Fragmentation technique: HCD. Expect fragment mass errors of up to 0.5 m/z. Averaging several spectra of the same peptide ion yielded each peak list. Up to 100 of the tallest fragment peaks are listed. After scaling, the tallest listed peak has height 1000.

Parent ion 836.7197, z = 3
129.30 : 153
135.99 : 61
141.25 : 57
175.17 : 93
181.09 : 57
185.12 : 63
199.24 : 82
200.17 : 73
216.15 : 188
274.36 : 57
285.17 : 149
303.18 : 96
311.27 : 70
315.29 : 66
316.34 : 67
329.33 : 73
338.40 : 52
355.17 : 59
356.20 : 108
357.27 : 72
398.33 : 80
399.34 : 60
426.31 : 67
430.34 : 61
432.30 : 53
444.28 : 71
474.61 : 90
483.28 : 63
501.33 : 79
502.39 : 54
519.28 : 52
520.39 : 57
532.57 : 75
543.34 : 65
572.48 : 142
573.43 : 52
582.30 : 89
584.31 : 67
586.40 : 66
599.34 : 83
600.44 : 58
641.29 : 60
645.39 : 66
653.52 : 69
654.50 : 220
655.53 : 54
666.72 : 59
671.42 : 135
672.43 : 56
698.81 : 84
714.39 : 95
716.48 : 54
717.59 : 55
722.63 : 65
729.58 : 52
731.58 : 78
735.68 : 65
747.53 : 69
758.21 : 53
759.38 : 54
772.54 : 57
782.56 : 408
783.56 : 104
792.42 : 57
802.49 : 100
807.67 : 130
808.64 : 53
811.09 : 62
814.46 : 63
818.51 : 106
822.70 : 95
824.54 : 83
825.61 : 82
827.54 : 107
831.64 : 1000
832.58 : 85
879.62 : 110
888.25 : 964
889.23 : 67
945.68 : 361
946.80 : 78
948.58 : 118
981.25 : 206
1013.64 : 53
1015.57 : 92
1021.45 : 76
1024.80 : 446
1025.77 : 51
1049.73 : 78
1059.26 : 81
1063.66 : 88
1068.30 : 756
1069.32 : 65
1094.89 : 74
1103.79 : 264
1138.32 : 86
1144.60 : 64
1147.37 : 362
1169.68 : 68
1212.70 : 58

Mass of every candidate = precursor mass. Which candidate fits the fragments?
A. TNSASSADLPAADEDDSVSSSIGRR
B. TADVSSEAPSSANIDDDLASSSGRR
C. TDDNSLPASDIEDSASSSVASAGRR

TNSASSADLPAADEDDSVSSSIGRR, choice A. The b and y ion matches total 21 for A, 9 for B and 3 for C.

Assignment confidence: almost certain
Annotation:
y16++	831.64
y17++	888.25
y21++	1068.30
y20++	1024.80
y15++	782.56
y23++	1147.37
y18++	945.68
y22++	1103.79
y12++ or y19+++	654.50
y19++	981.25
b2	216.15
b3-H2O	285.17
y9	948.58
b4-H2O	356.20
b3	303.18
b15-H2O++	714.39
y1	175.17
b11	1015.57
y10	1063.66
y23-H2O++	1138.32
b17++	824.54
b2-NH3	199.24
y21-H2O++	1059.26
y4	501.33
y14++	747.53